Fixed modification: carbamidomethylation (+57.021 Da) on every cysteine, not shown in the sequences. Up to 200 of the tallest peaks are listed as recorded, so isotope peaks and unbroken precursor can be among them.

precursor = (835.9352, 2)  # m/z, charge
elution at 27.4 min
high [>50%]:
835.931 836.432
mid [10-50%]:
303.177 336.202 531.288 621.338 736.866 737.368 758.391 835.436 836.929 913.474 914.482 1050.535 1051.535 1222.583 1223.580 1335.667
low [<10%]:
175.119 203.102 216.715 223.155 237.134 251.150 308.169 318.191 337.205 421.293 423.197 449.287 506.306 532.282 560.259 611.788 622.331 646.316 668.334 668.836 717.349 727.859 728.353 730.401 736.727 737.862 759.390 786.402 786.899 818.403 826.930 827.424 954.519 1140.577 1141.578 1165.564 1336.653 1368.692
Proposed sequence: VVHLGDHPVADVEGAR (prob. 99%)
Elemental formula: C72H115N23O23; Error: +1.3 ppm; Matched intensity: 94%; Bonds covered: 12 of 15; Protein match: Uncharacterized protein (FRAAL1240, Q0RRB9); Protein's organism: Frankia alni; Residues whose order the peaks leave open: P8-V9, V12-E13, G14-A15
Peak assignments: 175.119 = y1, 223.155 = internal HL-CO, 237.134 = internal VH, 251.150 = internal HL, 303.177 = y3, 318.191 = b3-H2O, 336.202 = b3, 337.205 = b3 13C, 421.293 = a4, 423.197 = internal HLGD, 449.287 = b4, 506.306 = b5, 531.288 = y5, 611.788 = y12++, 621.338 = b6, 646.316 = y6, 668.334 = y13++, 668.836 = y13++ 13C, 717.349 = y7, 727.859 = y14-H2O++, 730.401 = a7, 736.866 = y14++, 737.368 = y14++ 13C, 758.391 = b7, 759.390 = b7 13C, 786.402 = y15++, 786.899 = y15++ 13C, 826.930 = parent-H2O++, 827.424 = parent-NH3++, 835.931 = parent++, 836.432 = parent++ 13C, 836.929 = parent++ 13C2, 913.474 = y9, 914.482 = y9 13C, 954.519 = b9, 1050.535 = y10, 1051.535 = y10 13C, 1140.577 = b11, 1141.578 = b11 13C, 1165.564 = y11, 1222.583 = y12, 1223.580 = y12 13C, 1335.667 = y13, 1368.692 = b13

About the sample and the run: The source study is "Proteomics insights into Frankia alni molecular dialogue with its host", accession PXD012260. Sample organism: Frankia alni ACN14a. Sample conditions: strain: ACN14a. Protease: trypsin. The mass spectrometer was Q Exactive.